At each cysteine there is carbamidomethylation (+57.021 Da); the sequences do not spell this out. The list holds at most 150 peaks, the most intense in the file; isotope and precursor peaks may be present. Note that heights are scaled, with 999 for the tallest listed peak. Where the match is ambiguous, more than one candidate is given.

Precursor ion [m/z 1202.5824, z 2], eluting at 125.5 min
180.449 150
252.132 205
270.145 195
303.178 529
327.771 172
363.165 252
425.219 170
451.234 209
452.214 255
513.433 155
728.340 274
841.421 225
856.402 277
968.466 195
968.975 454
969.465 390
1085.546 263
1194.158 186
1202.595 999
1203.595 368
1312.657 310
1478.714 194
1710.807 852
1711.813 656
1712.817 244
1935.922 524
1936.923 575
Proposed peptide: QAPTAPGAPGEDQVMLIFYDQR
Reliability: good
Chemical formula: C106H162N28O34S
Precursor error: -1.1 ppm
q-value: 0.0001
Taxon: Homo sapiens
Measured neutral mass: 2403.150 Da
Fragment annotation:
  252.132 int. APT-H2O
  270.145 int. APT
  303.178 y2+
  451.234 b5-H2O+
  452.214 b5-NH3+
  728.340 y5+
  841.421 y6+
  968.466 y17++
  1085.546 y8+
  1312.657 y10+
  1710.807 y14+
  1711.813 y14+ isotope
  1712.817 y14+ 2nd isotope
  1935.922 y17+
  1936.923 y17+ isotope

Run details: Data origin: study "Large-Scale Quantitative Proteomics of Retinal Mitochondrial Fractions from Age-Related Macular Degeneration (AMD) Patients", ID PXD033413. The sample originates from Homo sapiens. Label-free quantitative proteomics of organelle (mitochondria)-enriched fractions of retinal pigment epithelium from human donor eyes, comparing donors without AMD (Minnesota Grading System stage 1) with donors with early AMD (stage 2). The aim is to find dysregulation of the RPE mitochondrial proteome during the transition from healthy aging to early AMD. The peptides come from proteins digested with trypsin. Acquisition instrument: Orbitrap Fusion Lumos.